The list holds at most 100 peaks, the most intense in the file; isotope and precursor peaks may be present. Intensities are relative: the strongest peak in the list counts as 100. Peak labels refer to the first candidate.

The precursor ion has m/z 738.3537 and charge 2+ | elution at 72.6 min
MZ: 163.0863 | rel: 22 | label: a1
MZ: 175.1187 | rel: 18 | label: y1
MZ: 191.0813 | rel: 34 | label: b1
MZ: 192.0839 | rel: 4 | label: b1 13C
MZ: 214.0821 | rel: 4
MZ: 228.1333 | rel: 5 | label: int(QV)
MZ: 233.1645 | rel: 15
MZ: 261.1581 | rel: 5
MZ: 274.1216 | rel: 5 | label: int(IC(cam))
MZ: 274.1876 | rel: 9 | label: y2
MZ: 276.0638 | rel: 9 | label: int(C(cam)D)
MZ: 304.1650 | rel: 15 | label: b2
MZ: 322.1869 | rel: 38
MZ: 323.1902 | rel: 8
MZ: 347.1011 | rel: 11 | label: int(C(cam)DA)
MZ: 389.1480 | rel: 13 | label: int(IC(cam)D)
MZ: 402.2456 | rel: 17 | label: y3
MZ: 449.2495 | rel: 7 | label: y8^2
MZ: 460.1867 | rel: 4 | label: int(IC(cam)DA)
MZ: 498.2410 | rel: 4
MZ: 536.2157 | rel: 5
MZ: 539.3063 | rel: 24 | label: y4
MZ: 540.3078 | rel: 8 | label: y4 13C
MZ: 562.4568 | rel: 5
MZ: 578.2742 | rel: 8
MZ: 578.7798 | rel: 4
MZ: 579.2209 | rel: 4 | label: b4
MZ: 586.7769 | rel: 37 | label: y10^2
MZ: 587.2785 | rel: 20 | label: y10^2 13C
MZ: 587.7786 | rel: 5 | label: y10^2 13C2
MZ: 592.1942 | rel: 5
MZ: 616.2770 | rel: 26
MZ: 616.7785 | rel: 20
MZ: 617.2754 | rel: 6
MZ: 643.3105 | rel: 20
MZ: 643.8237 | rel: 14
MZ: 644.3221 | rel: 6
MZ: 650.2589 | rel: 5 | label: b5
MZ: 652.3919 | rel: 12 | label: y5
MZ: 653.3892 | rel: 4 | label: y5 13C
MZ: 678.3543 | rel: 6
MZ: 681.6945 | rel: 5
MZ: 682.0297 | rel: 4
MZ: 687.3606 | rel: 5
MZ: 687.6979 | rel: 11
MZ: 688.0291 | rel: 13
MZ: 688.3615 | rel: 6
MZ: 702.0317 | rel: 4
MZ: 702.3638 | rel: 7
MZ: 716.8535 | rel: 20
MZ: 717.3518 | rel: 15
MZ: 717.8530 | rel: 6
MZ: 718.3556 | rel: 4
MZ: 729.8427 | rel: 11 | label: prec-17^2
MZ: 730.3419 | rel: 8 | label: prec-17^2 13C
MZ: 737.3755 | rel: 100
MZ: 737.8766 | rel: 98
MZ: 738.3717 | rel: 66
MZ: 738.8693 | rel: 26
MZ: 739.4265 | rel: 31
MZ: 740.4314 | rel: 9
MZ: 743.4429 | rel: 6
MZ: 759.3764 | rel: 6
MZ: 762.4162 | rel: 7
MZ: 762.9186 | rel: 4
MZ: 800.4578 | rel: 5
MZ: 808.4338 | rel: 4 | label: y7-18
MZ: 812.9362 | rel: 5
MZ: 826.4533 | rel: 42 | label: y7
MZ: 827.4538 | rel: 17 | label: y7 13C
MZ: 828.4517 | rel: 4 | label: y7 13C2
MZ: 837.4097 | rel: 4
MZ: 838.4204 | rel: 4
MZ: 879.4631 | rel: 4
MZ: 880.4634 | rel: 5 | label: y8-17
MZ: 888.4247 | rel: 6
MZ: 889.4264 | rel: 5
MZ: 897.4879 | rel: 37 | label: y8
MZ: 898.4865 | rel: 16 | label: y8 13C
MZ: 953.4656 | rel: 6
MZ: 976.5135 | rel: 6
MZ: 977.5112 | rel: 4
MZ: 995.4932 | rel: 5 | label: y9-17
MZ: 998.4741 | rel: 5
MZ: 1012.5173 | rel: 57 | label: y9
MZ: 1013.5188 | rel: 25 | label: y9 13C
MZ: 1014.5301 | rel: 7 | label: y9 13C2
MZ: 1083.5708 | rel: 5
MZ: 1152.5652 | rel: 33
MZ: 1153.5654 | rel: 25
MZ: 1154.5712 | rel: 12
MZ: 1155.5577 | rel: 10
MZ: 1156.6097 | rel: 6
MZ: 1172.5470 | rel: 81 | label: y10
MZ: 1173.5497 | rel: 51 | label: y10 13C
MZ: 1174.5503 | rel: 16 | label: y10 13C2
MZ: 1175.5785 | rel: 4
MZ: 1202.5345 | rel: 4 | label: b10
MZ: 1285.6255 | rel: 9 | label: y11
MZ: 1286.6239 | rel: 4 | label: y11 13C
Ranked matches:
  (carb)-FIC(cam)DASSLHQVR - confident, 99%
Mods: carbamylation on the N-terminus and carbamidomethylation on C3
Matched intensity: 47%
Backbone bonds with an ion: 10 of 11
Order not fixed by the main ion series: none

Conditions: Biological source: Homo sapiens. Conditions of this sample: strain: NB4; material: cells; medium: RPMI-1640; method: label-free nanoLC-MS/MS, Q Exactive, Top10 HCD. Cleavage enzyme: trypsin. The method of fragmentation was HCD.